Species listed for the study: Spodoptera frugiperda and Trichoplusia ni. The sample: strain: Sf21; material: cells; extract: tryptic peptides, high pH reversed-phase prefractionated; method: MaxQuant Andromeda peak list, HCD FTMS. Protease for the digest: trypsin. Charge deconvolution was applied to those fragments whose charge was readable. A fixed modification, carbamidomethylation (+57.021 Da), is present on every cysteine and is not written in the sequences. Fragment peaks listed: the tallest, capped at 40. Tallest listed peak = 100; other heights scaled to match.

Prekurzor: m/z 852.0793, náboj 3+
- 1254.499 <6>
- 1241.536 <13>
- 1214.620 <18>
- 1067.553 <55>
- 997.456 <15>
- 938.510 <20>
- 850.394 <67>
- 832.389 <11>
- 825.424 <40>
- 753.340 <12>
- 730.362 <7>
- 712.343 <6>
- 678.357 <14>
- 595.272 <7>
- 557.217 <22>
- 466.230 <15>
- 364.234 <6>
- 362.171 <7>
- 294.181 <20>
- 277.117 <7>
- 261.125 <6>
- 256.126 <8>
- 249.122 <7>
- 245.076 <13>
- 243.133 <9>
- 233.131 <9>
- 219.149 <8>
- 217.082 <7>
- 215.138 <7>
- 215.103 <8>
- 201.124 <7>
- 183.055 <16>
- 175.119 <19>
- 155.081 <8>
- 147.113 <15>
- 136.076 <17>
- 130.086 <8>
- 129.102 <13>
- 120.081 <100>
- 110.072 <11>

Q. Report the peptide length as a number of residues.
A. 22 residues.

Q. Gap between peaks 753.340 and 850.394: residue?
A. A difference of 97.054 is observed; it matches proline (P), residue mass 97.053.

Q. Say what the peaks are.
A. immonium F (120.081) | y_8 (850.394) | b_9 (1067.553) | b_7 (825.424) | internal-PGTEGD (557.217) | y_2 (294.181) | b_8 (938.510) | b_10 (1214.620) | y_1 (147.113) | y_4 (466.230) | y_9 (997.456) | b_6 (678.357) | y_1-H2O (129.102) | y_11 (1241.536) | internal-DE (245.076) | y_7 (753.340) | immonium H (110.072) | y_8-H2O (832.389) | internal-IE (243.133) | internal-VD (215.103) | internal-PG (155.081) | y_1-NH3 (130.086) | internal-EF (277.117) | internal-FVD (362.171) | y_5 (595.272) | internal-DE-CO (217.082) | internal-EF-CO (249.122) | internal-IE-CO (215.138) | b_3 (364.234)

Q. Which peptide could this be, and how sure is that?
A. ILHGEQFIEFVDEFPGTEGDFK
Conf.: high
Also possible: none in contention

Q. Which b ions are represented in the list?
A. b3, b6, b7, b8, b9 and b10.

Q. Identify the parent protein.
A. Peroxisomal multifunctional enzyme type 2 (LOC118265656, A0A9R0CZG3, Spodoptera frugiperda), residues 386 to 407; number of other genes with the same peptide: 1.

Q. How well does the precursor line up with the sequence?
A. That is an error of +3.8 ppm, since the calculated m/z is 852.0761.

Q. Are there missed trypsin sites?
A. Missed cleavages: none.